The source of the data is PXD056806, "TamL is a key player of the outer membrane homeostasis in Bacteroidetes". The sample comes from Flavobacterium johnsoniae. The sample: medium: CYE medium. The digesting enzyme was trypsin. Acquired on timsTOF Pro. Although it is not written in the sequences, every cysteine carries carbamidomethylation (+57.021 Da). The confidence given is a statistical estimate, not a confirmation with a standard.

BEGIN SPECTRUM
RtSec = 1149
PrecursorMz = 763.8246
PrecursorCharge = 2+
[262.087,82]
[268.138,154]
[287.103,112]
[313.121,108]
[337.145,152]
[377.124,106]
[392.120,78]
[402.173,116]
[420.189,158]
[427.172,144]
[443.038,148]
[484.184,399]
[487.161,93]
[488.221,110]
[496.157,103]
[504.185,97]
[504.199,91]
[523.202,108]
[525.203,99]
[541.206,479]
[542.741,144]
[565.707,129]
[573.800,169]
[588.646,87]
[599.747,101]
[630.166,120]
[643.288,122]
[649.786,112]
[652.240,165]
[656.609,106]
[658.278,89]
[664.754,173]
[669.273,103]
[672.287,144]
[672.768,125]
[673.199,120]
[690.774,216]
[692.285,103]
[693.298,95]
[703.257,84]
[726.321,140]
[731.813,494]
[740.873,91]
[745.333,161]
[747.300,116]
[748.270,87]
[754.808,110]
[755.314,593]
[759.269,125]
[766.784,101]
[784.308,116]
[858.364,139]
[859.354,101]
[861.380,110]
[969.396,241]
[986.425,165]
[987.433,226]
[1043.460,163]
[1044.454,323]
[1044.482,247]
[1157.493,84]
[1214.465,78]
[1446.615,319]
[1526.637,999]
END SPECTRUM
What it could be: {"QREDNTNQGGGGM[Oxidation]F": "fairly high, 90%"}
PTMs: oxidation on M13
Chemical formula: C59H91N21O25S
Calculated mass: 1525.6216 Da
Precursor error: +8.6 ppm
Intensity explained: 50%
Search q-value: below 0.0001
Species: Flavobacterium johnsoniae
Neutral mass: 1525.635 Da
Order not fixed by the main ion series: Q1-N5, T6-N7, M13-F14
Identified fragments:
- internal GGM[Oxidation], 262.087
- b2-NH3, 268.138
- y2, 313.121
- y5-CH4SO, 420.189
- y4, 427.172
- y5, 484.184
- y6, 541.206
- b5, 643.288
- y7-NH3, 652.240
- y7, 669.273
- b13-NH3++, 672.768
- y13-H2O++, 690.774
- b6-H2O, 726.321
- prec-CH4SO++, 731.813
- prec-H2O++, 754.808
- prec-NH3++, 755.314
- b7, 858.364
- b8-NH3, 969.396
- b8, 986.425
- b9, 1043.460
- b11, 1157.493
- prec, 1526.637